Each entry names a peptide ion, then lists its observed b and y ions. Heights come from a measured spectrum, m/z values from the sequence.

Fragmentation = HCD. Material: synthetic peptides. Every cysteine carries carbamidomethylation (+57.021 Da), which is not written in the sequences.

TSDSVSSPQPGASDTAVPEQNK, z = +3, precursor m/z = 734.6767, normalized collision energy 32
1313.633   60 (y13+),
1088.522   30 (y10+),
889.390   70 (b9+),
769.876   30 (y15++),
714.378   120 (y6+),
657.320   40 (y13++),
615.310   1000 (y5+),
580.283   40 (y11++),
518.257   30 (y4+),
490.214   50 (b5+),
391.146   90 (b4+),
389.214   90 (y3+),
308.158   60 (y5++),
304.114   100 (b3+),
261.156   80 (y2+),
189.087   170 (b2+),
147.113   10 (y1+)

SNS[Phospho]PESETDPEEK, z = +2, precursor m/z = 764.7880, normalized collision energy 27
1327.494   90 (y11+),
1160.495   650 (y10+),
1063.443   110 (y9+),
1027.325   190 (b9+),
934.400   480 (y8+),
912.298   60 (b8+),
847.368   240 (y7+),
718.325   300 (y6+),
682.208   40 (b6+),
664.250   130 (y11++),
617.278   150 (y5+),
595.176   110 (b5+),
580.751   380 (y10++),
502.251   1000 (y4+),
405.198   20 (y3+),
369.081   320 (b3+),
276.155   160 (y2+),
202.082   300 (b2+),
147.113   90 (y1+)

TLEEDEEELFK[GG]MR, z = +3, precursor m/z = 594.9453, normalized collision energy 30
1310.604   70 (y9+),
1195.578   40 (y8+),
1088.463   10 (b9+),
1066.535   130 (y7+),
975.379   70 (b8+),
937.492   280 (y6+),
846.336   80 (b7+),
841.391   10 (y12++),
808.450   420 (y5+),
784.849   110 (y11++),
720.327   40 (y10++),
717.294   70 (b6+),
695.366   1000 (y4+),
655.806   50 (y9++),
598.292   10 (y8++),
588.251   60 (b5+),
548.297   620 (y3+),
533.771   10 (y7++),
473.224   40 (b4+),
404.729   60 (y5++),
348.187   120 (y4++),
344.182   60 (b3+),
306.159   360 (y2+),
274.652   10 (y3++),
215.139   410 (b2+),
175.119   160 (y1+)

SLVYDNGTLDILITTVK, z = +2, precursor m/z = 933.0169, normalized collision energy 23
1565.842   750 (y14+),
1402.779   610 (y13+),
1287.752   370 (y12+),
1173.709   460 (y11+),
1116.688   280 (y10+),
1078.505   110 (b10+),
1015.640   270 (y9+),
902.556   390 (y8+),
832.959   370 (y15++),
787.529   160 (y7+),
783.425   520 (y14++),
674.445   240 (y6+),
578.282   150 (b5+),
561.361   240 (y5+),
463.255   200 (b4+),
448.277   570 (y4+),
347.229   120 (y3+),
300.192   1000 (b3+),
201.123   850 (b2+),
147.113   110 (y1+)

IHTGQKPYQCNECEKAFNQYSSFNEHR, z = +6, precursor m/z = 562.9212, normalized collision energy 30
876.396   265 (y7+),
873.372   118 (b14++),
808.851   29 (b13++),
789.364   235 (y6+),
735.998   88 (b18+++),
728.836   118 (b12++),
702.332   382 (y5+),
697.984   88 (b17+++),
664.314   88 (b11++),
648.961   59 (b16+++),
607.293   177 (b10++),
555.263   559 (y4+),
537.278   88 (b5+),
527.277   118 (b9++),
520.233   294 (y8++),
463.248   88 (b8++),
441.220   177 (y3+),
438.702   1000 (y7++),
395.186   323 (y6++),
352.198   29 (b3+),
351.670   206 (y5++),
312.178   265 (y2+),
251.150   559 (b2+),
175.119   294 (y1+)

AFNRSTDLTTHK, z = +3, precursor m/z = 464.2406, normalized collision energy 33
1107.543   20 (b10+),
905.448   40 (b8+),
902.458   30 (y8+),
815.426   30 (y7+),
792.363   590 (b7+),
714.378   160 (y6+),
677.337   50 (b6+),
660.339   610 (y11++),
599.351   250 (y5+),
586.805   1000 (y10++),
576.289   60 (b5+),
529.783   50 (y9++),
489.257   50 (b4+),
486.267   480 (y4+),
396.685   40 (b7++),
385.219   240 (y3+),
357.693   20 (y6++),
300.179   70 (y5++),
288.648   10 (b5++),
284.172   380 (y2+),
245.132   30 (b4++),
243.637   50 (y4++),
219.113   130 (b2+),
147.113   170 (y1+)

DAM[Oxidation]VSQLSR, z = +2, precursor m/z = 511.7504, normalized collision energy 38
836.429   40 (y7+),
689.394   580 (y6+),
590.326   1000 (y5+),
503.294   190 (y4+),
418.718   10 (y7++),
375.235   130 (y3+),
334.107   350 (b3+),
262.151   150 (y2+),
187.071   170 (b2+),
175.119   140 (y1+)

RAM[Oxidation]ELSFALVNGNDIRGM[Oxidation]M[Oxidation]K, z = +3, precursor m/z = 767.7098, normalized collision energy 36
1266.593   60 (y11+),
1167.525   170 (y10+),
1134.598   60 (b10+),
1053.482   100 (y9+),
1035.529   580 (b9+),
996.460   30 (y8+),
922.445   1000 (b8+),
851.408   440 (b7+),
767.390   80 (y6+),
704.340   300 (b6+),
654.306   20 (y5+),
633.800   20 (y11++),
617.308   80 (b5+),
584.266   60 (y10++),
527.244   20 (y9++),
518.268   20 (b9++),
504.223   60 (b4+),
461.726   210 (b8++),
426.208   20 (b7++),
384.199   50 (y6++),
352.673   60 (b6++),
309.157   20 (b5++),
294.148   50 (y2+),
147.113   60 (y1+)

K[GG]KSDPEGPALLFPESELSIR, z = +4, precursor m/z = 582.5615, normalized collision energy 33
1397.742   10 (b12+),
1250.674   40 (b11+),
1190.642   20 (y10+),
1137.590   90 (b10+),
1077.557   90 (y9+),
1024.506   140 (b9+),
930.489   1000 (y8+),
856.416   140 (b7+),
833.436   400 (y7+),
799.394   130 (b6+),
704.394   800 (y6+),
699.375   180 (b12++),
670.352   30 (b5+),
625.841   410 (b11++),
617.362   190 (y5+),
573.299   130 (b4+),
569.299   790 (b10++),
539.282   100 (y9++),
512.757   910 (b9++),
488.319   300 (y4+),
477.238   200 (b8++),
465.748   920 (y8++),
458.272   20 (b3+),
428.712   60 (b7++),
400.201   30 (b6++),
375.235   200 (y3+),
371.240   40 (b2+),
352.701   10 (y6++),
335.680   30 (b5++),
288.203   30 (y2+),
287.153   10 (b4++),
186.124   10 (b2++),
175.119   80 (y1+)

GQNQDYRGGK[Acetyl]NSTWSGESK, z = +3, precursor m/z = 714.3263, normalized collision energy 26
995.443   80 (y9+),
978.446   1000 (y17++),
921.424   260 (y16++),
881.400   100 (y8+),
862.380   20 (b7+),
857.395   350 (y15++),
799.882   230 (y14++),
794.368   90 (y7+),
718.350   70 (y13++),
693.320   130 (y6+),
674.305   20 (b12++),
630.789   20 (b11++),
573.768   30 (b10++),
507.241   80 (y5+),
428.189   20 (b4+),
420.209   20 (y4+),
300.130   40 (b3+),
234.145   50 (y2+),
186.087   210 (b2+),
147.113   10 (y1+)

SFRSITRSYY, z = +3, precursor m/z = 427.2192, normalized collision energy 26
689.325   370 (y5+),
596.809   260 (y9++),
591.325   40 (b5+),
588.278   80 (y4+),
549.788   1000 (b9++),
523.275   240 (y8++),
478.241   70 (b4+),
468.257   240 (b8++),
424.741   70 (b7++),
391.209   20 (b3+),
239.624   10 (b4++),
235.108   20 (b2+),
182.081   290 (y1+)

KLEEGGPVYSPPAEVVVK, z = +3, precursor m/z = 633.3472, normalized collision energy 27
1088.599   90 (y10+),
1060.531   200 (b10+),
973.499   180 (b9+),
925.535   220 (y9+),
838.503   650 (y8+),
810.436   570 (b8+),
741.451   430 (y7+),
711.367   20 (b7+),
644.398   30 (y6+),
614.314   190 (b6+),
594.337   10 (y11++),
579.295   20 (b11++),
557.293   10 (b5+),
530.769   90 (b10++),
500.271   20 (b4+),
487.253   40 (b9++),
463.271   110 (y9++),
444.318   10 (y4+),
419.755   1000 (y8++),
405.721   40 (b8++),
371.229   80 (b3+),
356.187   100 (b7++),
246.181   20 (y2+),
147.113   30 (y1+)